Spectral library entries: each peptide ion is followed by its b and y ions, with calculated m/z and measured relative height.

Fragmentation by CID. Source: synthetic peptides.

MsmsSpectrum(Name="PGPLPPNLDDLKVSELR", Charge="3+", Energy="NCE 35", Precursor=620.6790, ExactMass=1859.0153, mass=[748.409,881.989,422.766,603.346,365.218,853.478,1016.505,699.883,288.203,786.917,504.278,252.134,480.280,804.951,366.224,901.478,731.441,1129.589,678.880,462.271,844.525,651.357,594.335,959.552,673.367,559.324,722.396,417.246,1074.579,843.459,629.346,1257.684,302.177,1398.759,1495.812,1187.663,175.119,1301.706,209.126,1356.752], height=[100,11,10,7,7,7,5,4,4,3,3,2,2,2,2,1,1,1,1,1,1,1,1,1,1,1,1,1,1,1,1,1,1,1,1,1,1,1,1,1], annotation=["y13++","y16++","y7++","y5","b4","y15++","b10","y12++","y2","b15++","y4","b3","y8++","y14++","y6++","b9","y6","b11","b13++","b5","y7","y11++","y10++","y8","b7","b6","b14++","y3","y9","b16++","b12++","b12","y5++","y12","y13","y10","y1","y11","y3++","b13"])

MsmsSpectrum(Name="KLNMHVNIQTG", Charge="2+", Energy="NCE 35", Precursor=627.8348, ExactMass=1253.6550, mass=[539.795,590.319,950.524,723.397,837.440,1078.583,475.766,532.273,768.400,305.146,487.270,563.787,1126.567,242.186,356.229,419.224,899.440,1013.483,418.230,507.245,450.224,362.202,177.087,631.341], height=[100,56,30,25,12,9,8,8,8,6,4,4,4,4,4,4,3,3,2,2,1,1,1,1], annotation=["b9++","b10++","b8","b6","b7","b9","b8++","y5","y7","y3","b4","y10++","y10","b2","b3","b7++","y8","y9","y4","y9++","y8++","b6++","y2","y6"])

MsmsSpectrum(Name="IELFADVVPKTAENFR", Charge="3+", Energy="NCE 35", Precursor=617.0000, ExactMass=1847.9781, mass=[803.933,747.391,673.857,868.454,243.134,638.338,481.756,580.825,607.345,356.218,531.291,503.286,962.505,887.487,788.419,737.358,574.324,689.350,565.273,436.230,636.310,433.230,642.864,837.940,1061.574,556.821,318.659,984.540,1160.642,322.187,865.453,764.406,1112.635,1284.720,283.140,218.619,707.385,175.119], height=[100,27,13,10,9,4,4,3,3,3,2,1,1,1,1,1,1,1,1,1,1,1,1,1,1,1,1,1,1,1,1,1,1,1,1,1,1,1], annotation=["y14++","y13++","y12++","y15++","b2","y11++","y8++","y10++","b11++","b3","y9++","b4","y8","b8","b7","y6","b5","b6","y4","y3","y5","y7++","b12++","b15++","y9","b10++","y5++","b9","y10","y2","y7","b14++","b10","b12","y4++","y3++","b13++","y1"])

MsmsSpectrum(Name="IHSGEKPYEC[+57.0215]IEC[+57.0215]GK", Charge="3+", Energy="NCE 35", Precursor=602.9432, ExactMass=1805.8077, mass=[778.840,735.324,251.150,1155.481,578.244,766.322,642.292,364.165,493.208,847.369,895.365,521.254,338.182,830.858,448.186,524.246,652.341,706.813,802.348,1058.428,529.718,657.811,383.665,606.292,204.134,1041.500,749.394,375.201,395.204,912.457,247.107,198.106,1283.576,1201.531,1314.615,1443.657,1412.618], height=[100,20,15,6,4,3,3,3,2,2,2,2,1,1,1,1,1,1,1,1,1,1,1,1,1,1,1,1,1,1,1,1,1,1,1,1,1], annotation=["y13++","y12++","b2","y9","y9++","y6","y10++","y3","y4","y14++","y7","b9++","b3","b14++","y7++","b5","b6","y11++","b13++","y8","y8++","b11++","y6++","y5","y2","b9","b7","b7++","b4","b8","y4++","b4++","y10","b10","b11","b12","y11"])